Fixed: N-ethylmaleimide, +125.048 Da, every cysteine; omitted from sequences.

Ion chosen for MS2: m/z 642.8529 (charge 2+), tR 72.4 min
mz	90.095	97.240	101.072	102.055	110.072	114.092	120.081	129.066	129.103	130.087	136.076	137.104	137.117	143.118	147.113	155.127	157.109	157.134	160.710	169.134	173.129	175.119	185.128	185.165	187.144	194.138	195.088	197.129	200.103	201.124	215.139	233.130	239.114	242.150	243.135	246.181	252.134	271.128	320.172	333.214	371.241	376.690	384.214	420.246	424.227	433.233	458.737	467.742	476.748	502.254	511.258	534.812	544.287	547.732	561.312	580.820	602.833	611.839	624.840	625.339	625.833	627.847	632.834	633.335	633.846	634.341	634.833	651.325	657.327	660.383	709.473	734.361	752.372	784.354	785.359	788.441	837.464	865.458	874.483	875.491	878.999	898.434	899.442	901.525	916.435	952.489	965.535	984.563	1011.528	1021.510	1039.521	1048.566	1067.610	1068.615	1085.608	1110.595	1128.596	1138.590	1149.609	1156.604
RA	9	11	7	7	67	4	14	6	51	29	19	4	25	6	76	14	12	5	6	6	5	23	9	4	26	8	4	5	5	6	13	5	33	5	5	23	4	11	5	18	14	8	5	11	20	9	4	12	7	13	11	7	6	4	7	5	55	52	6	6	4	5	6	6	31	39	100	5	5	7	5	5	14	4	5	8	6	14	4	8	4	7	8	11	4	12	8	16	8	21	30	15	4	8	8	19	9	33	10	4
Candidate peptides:
1) RYPSFTLSSVK (prob. 0.99)
Modified residues: none; Theoretical neutral mass: 1283.6874 Da; Mass error: +3.0 ppm; Matched intensity: 41%; Bonds covered: 8 of 10; Neutral mass: 1283.691 Da; Order not shown by the fragments: P3-F5
Labelled peaks: 147.11 [y1], 129.10 [y1-H2O], 634.34 [precursor-NH3++], 1138.59 [b10], 633.85 [precursor-H2O++], 1039.52 [b9], 130.09 [y1-NH3], 246.18 [y2], 1021.51 [b9-H2O], 424.23 [b7-H2O++], 1110.60 [a10], 136.08 [immonium Y], 333.21 [y3], 120.08 [immonium F], 752.37 [b6], 865.46 [b7], 952.49 [b8], 467.74 [b8-H2O++], 420.25 [y4], 511.26 [b9-H2O++], 1128.60 [y10], 433.23 [b7++], 965.54 [y9], 376.69 [b6++], 1011.53 [a9], 476.75 [b8++], 837.46 [a7], 651.33 [b5], 734.36 [b6-H2O], 320.17 [b2]

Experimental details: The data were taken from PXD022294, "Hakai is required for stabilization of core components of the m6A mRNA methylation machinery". The specimen is from Drosophila melanogaster. Proteins were cut into peptides with trypsin. Instrument: Q Exactive Plus; fragmentation: HCD.